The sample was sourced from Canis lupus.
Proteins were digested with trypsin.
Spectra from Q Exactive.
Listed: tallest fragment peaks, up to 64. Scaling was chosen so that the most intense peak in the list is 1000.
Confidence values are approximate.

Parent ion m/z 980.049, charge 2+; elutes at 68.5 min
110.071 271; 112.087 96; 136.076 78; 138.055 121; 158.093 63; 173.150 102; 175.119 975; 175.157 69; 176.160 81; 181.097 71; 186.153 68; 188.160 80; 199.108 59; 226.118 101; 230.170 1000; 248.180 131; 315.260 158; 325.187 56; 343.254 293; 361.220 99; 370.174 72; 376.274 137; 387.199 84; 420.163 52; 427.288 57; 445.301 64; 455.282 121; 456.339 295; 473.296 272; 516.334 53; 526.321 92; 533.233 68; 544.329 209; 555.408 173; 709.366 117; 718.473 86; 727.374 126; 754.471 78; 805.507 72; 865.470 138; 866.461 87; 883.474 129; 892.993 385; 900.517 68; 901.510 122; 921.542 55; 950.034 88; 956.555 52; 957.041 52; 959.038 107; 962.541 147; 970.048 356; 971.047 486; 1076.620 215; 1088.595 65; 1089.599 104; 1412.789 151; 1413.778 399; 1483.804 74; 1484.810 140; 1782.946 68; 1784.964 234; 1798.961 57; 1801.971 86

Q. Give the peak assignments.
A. 175.119 y1+ +R, 387.199 y3+ +PD, 727.374 y7+, 883.474 y8+ +R, 343.254 b1+ +[TMT6plex]-L, 456.339 b2+ +L, 555.408 b3+ +V, 718.473 b4+ +Y, 805.507 b5+ +S, 1076.620 b8+ +VGD, 1784.964 b15+, 892.993 b15++, 158.093 y1-NH3+, 370.174 y3-NH3+, 709.366 y7-H2O+, 865.470 y8-H2O+, 315.260 a1+, 971.047 precursor-H2O++, 112.087 Imm-R-NH3, 136.076 Imm-Y, 230.170 whole tag

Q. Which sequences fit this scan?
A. [TMT6plex]-LLVYSVGDRPSGVPDR - confident, 99%